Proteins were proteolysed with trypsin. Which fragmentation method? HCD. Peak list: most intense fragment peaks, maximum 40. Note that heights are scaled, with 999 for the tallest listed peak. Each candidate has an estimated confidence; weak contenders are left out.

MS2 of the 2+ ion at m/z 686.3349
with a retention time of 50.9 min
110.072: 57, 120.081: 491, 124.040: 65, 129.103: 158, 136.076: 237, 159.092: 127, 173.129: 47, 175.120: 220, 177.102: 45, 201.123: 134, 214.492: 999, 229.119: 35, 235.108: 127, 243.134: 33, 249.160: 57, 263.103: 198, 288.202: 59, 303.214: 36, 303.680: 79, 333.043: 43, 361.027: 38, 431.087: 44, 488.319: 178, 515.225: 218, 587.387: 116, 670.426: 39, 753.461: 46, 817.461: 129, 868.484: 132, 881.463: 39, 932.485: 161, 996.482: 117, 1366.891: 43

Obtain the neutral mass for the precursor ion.
Subtract 1.00728 from the m/z and multiply the result by 2: 1370.655 Da.

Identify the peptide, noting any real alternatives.
1. FDIDM(ox)M(ox)VSLLR	99%

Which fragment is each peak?
  120.081 imm(F)
  175.120 y1
  235.108 a2
  263.103 b2
  288.202 y2
  488.319 y4
  587.387 y5
  670.426 y6-CH4SO
  817.461 y7-CH4SO
  881.463 y7
  932.485 y8-CH4SO
  996.482 y8

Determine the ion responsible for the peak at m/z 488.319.
m/z 488.319 is assigned as y4, that is, the last 4 residues (SLLR), charge 1+.